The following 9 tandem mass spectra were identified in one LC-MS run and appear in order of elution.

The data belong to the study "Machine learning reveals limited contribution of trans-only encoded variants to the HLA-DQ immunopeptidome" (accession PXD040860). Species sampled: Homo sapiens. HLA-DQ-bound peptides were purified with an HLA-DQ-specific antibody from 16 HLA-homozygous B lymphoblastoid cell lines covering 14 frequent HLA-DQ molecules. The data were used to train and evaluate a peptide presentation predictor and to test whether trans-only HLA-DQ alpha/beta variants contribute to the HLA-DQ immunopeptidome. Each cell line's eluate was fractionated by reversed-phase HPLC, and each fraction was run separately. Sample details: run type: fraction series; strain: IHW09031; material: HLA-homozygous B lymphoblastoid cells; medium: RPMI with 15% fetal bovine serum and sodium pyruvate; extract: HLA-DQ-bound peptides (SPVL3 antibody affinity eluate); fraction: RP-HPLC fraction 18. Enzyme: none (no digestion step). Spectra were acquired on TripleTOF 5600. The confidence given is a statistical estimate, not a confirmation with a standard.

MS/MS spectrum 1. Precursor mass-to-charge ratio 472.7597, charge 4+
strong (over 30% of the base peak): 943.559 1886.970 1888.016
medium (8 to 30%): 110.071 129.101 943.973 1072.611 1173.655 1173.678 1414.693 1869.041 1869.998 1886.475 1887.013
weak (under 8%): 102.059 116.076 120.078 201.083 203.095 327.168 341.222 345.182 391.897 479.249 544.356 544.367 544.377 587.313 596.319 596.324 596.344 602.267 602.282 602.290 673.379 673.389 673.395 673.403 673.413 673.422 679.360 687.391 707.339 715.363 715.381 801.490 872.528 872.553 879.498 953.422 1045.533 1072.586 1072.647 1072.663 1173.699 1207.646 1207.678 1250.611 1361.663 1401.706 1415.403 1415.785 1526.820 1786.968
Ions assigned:
- y4, 544.356
- y5 +E, 673.403
- y6 +K, 801.490
- y7 +A, 872.528
- y9 +AE, 1072.611
- y10 +T, 1173.655
- y10^3, 391.897
- y15, 1786.968
- y15^3, 596.324
- b3 +TDK, 345.182
- b5 +EQ, 602.282
- b6 +L, 715.363
- y1-18, 129.101
- y13-17, 1526.820
- b3-18, 327.168
- prec, 1888.016
Sequence: TDKEQLTAEAKELRQK
Conf.: strong, 90%
Also possible: nothing close
Mods: none
Monoisotopic mass: 1887.0062 Da
Mass error: +1.9 ppm
Matched intensity: 32%
Neutral mass: 1887.010 Da

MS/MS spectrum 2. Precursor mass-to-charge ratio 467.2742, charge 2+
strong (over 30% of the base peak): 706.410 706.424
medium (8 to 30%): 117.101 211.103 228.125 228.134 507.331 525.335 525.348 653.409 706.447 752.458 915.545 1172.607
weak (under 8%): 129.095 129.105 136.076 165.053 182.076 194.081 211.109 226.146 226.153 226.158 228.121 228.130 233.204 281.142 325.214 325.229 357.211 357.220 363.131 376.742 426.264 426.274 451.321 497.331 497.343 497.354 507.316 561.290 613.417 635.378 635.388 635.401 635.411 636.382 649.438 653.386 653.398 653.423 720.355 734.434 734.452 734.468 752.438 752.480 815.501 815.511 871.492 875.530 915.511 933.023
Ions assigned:
- y1 +Y, 182.076
- y2 +V, 281.142
- y6, 706.410
- b2 +VQ, 228.134
- b6, 653.398
- b7 +V, 752.458
- b7^2, 376.742
- b2-17, 211.109
- b6-18, 635.388
- b6-17, 636.382
- b7-18, 734.452
- internal-PKVT, 426.274
- internal-PKVTV, 525.335
- imm. Y, 136.076
Sequence: VQPKVTVY
Conf.: strong, 90%
Also possible: nothing close
Mods: none
Monoisotopic mass: 932.5331 Da
Mass error: +0.8 ppm
Matched intensity: 38%
Neutral mass: 932.534 Da

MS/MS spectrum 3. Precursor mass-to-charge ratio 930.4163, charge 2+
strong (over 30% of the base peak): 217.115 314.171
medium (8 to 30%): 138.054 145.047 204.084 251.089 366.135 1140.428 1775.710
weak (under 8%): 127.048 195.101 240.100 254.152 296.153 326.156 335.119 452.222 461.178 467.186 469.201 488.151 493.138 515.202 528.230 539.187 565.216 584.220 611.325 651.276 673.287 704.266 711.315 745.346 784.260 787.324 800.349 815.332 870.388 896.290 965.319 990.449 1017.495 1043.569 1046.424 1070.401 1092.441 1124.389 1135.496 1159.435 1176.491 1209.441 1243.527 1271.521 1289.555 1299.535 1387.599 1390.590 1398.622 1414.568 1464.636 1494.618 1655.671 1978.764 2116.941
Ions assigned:
- y2 +PT, 217.115
- y3 +P, 314.171
- b11, 1176.491
- b12 +I, 1289.555
- y3-18, 296.153
- b4-17, 469.201
- b5-17, 584.220
- b11-17, 1159.435
- b12-18, 1271.521
Sequence: LNEEDNSESSAIEQPPT
Conf.: strong, 90%
Also possible: nothing close
Mods: none
Monoisotopic mass: 1858.8068 Da
Mass error: +6.0 ppm
Matched intensity: 37%
Neutral mass: 1858.818 Da

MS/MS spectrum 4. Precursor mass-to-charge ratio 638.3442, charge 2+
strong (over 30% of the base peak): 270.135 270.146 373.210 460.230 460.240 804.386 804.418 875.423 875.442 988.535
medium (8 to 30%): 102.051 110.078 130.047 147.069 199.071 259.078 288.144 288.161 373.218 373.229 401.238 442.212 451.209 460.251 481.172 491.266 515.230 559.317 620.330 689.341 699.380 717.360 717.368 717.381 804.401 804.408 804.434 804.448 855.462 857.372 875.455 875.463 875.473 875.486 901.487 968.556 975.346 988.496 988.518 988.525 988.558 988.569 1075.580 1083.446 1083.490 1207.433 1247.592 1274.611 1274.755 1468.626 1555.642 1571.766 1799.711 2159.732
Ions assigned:
- y3 +PEK, 373.210
- y4 +S, 460.240
- y8, 804.408
- y9 +A, 875.442
- y10 +L, 988.535
- b3 +SSL, 288.161
- b4 +L, 401.238
- b6 +AS, 559.317
- b8 +SA, 717.381
- b3-18, 270.146
- b8-18, 699.380
Sequence: SSLLASSAVSPEK
Conf.: very strong, 99%
Also possible: nothing close
Mods: none
Monoisotopic mass: 1274.6718 Da
Mass error: +1.6 ppm
Matched intensity: 26%
Neutral mass: 1274.674 Da

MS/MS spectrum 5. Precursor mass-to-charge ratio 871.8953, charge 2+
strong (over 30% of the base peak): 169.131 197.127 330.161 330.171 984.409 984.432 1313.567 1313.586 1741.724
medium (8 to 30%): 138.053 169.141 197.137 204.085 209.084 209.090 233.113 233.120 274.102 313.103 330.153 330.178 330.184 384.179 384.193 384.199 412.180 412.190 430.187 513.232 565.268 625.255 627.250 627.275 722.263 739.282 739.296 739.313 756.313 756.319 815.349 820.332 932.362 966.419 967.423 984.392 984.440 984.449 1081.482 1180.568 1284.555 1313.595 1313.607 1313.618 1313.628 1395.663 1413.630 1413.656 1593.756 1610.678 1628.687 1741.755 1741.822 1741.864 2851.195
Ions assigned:
- y2 +VD, 233.113
- y3 +P, 330.161
- y12, 1313.586
- b5, 430.187
- b13, 1284.555
- b14 +E, 1413.630
- y13-17, 1395.663
- b4-18, 313.103
- b5-18, 412.180
- internal-ADS, 274.102
- internal-PANT, 384.179
- internal-PANTE, 513.232
- internal-PANTEN, 627.275
Sequence: GADSVPANTENEVEPVD
Conf.: strong, 90%
Also possible: nothing close
Mods: none
Monoisotopic mass: 1741.7643 Da
Mass error: +6.8 ppm
Matched intensity: 24%
Neutral mass: 1741.776 Da

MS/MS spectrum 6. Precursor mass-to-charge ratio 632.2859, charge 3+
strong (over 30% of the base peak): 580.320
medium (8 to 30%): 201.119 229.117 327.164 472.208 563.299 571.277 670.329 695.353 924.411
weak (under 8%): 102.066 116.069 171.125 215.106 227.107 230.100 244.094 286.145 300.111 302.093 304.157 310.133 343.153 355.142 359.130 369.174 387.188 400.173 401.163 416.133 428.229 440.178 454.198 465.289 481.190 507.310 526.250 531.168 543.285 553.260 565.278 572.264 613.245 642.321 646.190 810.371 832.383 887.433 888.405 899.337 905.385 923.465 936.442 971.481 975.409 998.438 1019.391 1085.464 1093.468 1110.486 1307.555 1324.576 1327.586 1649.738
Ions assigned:
- y3 +PPN, 327.164
- y5 +PR, 580.320
- y6 +D, 695.353
- y7 +D, 810.371
- y8 +N, 924.411
- y10 +GE, 1110.486
- y11^2 +D, 613.245
- y12 +V, 1324.576
- b2 +DL, 229.117
- b3 +G, 286.145
- b4 +D, 401.163
- b5 +A, 472.208
- b6 +V, 571.277
- b7 +V, 670.329
- b11, 1085.464
- y3-17, 310.133
- y5-17, 563.299
- y10-17, 1093.468
- y12-17, 1307.555
- y16-17, 1649.738
- b5-18, 454.198
- b6-18, 553.260
- a2, 201.119
- internal-VD, 215.106
- internal-EN, 244.094
- internal-DGE, 302.093
- internal-DGEN, 416.133
Sequence: DLGDAVVDGENDDPRPPN
Conf.: very strong, 99%
Also possible: nothing close
Mods: none
Monoisotopic mass: 1893.8341 Da
Mass error: +1.0 ppm
Matched intensity: 67%
Neutral mass: 1893.836 Da

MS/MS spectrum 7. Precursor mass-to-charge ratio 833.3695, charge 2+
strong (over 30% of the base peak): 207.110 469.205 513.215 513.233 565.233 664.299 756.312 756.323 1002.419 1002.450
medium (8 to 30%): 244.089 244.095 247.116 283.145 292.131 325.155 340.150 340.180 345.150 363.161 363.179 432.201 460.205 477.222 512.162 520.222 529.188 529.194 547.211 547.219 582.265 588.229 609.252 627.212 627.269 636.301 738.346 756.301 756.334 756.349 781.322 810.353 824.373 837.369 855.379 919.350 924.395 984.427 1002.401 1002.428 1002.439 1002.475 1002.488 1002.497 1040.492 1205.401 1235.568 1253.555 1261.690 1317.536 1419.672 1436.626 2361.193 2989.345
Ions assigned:
- y9, 1002.439
- b3 +SFG, 292.131
- b4 +A, 363.161
- b6 +DS, 565.233
- b7 +V, 664.299
- y9-18, 984.427
- b4-18, 345.150
- b6-18, 547.211
- a2, 207.110
- a7, 636.301
- prec-18^2, 824.373
Sequence: SFGADSVPANTENEVE
Conf.: strong, 90%
Also possible: nothing close
Mods: none
Monoisotopic mass: 1664.7166 Da
Mass error: +4.7 ppm
Matched intensity: 17%
Neutral mass: 1664.724 Da

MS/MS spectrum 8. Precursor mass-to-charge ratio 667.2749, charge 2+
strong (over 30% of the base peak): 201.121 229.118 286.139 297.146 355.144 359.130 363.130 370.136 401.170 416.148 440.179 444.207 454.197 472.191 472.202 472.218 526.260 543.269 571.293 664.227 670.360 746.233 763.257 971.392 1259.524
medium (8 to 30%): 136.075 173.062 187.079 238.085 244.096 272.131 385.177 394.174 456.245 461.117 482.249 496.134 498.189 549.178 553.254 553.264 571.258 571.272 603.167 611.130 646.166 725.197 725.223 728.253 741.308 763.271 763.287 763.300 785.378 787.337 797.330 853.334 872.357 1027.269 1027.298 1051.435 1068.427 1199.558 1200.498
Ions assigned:
- y5, 549.178
- y7 +VD, 763.271
- b2 +DL, 229.118
- b3 +G, 286.139
- b4 +D, 401.170
- b5 +A, 472.202
- b6 +V, 571.272
- b8 +VD, 785.378
- b12, 1200.498
- b5-18, 454.197
- b6-18, 553.264
- a2, 201.121
- a5, 444.207
- a6, 543.269
- internal-GDA, 244.096
Sequence: DLGDAVVDGENDD
Conf.: very strong, 99%
Also possible: nothing close
Mods: none
Monoisotopic mass: 1332.5317 Da
Mass error: +2.6 ppm
Matched intensity: 29%
Neutral mass: 1332.535 Da

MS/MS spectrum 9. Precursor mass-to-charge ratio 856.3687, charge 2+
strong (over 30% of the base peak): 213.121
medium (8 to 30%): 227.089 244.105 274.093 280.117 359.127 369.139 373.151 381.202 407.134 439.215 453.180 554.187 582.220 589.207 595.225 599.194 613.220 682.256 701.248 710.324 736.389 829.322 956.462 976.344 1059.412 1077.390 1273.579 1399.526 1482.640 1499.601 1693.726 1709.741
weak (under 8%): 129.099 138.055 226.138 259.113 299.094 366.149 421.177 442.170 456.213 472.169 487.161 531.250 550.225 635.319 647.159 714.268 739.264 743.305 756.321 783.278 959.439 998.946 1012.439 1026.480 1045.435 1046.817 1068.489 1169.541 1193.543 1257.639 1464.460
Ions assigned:
- y2 +PP, 213.121
- y4 +PE, 439.215
- y6 +PV, 635.319
- y7 +T, 736.389
- b3 +EDN, 359.127
- b8, 976.344
- b9 +T, 1077.390
- b13, 1499.601
- b5-18, 599.194
- b6-17, 701.248
- b9-18, 1059.412
Sequence: EDNEETEETPVPEPP
Conf.: strong, 90%
Also possible: nothing close
Mods: none
Monoisotopic mass: 1710.7108 Da
Mass error: +7.0 ppm
Matched intensity: 33%
Neutral mass: 1710.723 Da